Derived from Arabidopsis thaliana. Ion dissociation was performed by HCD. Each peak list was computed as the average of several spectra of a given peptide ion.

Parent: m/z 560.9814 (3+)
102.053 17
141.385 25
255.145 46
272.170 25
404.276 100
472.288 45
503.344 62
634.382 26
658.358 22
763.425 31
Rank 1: [iTRAQ8plex]-VVMELFADVTPR, 99%
Modifications: an iTRAQ 8-plex tag on the N-terminus
Molecular formula: C69[13C]7H125N18[15N]O21S
Source protein: Peptidyl-prolyl cis-trans isomerase CYP19-3 (CYP19-3, Q38867)
Ion assignments: 272.170 y2 +PR, 472.288 y4 +VT, 658.358 y6 +AD, 404.276 b1 +[iTRAQ8plex]-V, 503.344 b2 +V, 634.382 b3 +M, 763.425 b4 +E, 255.145 y2-NH3, 102.053 imm(E)